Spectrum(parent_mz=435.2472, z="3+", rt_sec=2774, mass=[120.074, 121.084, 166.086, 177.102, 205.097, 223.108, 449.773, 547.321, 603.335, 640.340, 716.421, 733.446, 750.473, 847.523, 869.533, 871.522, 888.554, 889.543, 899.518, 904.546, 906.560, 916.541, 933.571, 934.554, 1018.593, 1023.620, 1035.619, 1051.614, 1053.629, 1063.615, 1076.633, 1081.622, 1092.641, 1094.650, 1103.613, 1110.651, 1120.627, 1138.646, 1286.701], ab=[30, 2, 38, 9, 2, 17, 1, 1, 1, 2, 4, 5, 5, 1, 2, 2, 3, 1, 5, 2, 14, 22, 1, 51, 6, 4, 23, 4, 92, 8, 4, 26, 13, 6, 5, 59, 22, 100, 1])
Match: QPRRVLPSFGF (secure)
Modifications: none
Chemical formula: C61H94N18O14
Monoisotopic mass: 1302.7197 Da
Precursor error: +0.1 ppm
From protein: Sentrin-specific protease 2 (SENP2, Q9HC62)
Position in protein: 141-151
Species: Homo sapiens
Order not fixed by the main ion series: Q1-L6
Ions assigned: {"b10": 1138.65, "a9": 1053.63, "a10": 1110.65, "b8": 934.55, "y1": 166.09, "b9": 1081.62, "b10-H2O": 1120.63, "b8-H2O": 916.54, "y2": 223.11, "a8": 906.56, "b9-H2O": 1063.62, "b6": 750.47, "b6-NH3": 733.45, "y2-H2O": 205.10, "b7": 847.52}

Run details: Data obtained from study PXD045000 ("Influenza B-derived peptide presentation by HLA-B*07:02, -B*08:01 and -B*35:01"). Sample species: Homo sapiens. Sample details: strain: C1R.B*07:02; material: B-lymphoblastoid cells; genotype: transfected with HLA-B*07:02; treatment: uninfected; extract: HLA class I peptides immunopurified with W6/32 antibody; fraction: pool 7. The analysis was done without digesting the sample with a protease. Mass spectrometer: Q Exactive.